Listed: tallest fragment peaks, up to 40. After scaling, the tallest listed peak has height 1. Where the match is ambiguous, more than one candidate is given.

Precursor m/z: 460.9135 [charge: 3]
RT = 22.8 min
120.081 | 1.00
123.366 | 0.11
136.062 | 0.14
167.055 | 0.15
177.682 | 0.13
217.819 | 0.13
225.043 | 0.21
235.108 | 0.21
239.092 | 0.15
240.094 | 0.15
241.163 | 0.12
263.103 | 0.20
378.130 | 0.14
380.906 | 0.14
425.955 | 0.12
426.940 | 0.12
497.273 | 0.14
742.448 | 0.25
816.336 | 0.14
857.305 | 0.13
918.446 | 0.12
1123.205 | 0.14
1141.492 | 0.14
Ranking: {"FDFDLPVGKDVK via the M+1 peak": 0.55}
Observed mass: 1379.719 Da (M+1 peak)
Explained peaks: y(7) (742.45), b(2) (263.10), a(2) (235.11), internal DFD (378.13), internal PVGKD (497.27), immonium F (120.08)

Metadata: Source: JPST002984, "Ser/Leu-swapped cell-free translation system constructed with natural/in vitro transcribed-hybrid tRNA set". The sample: organism: none (cell-free translation system, Escherichia coli components); material: cell-free translation products (peptides). Digest: trypsin. Precursors were fragmented using HCD; instrument: Q Exactive.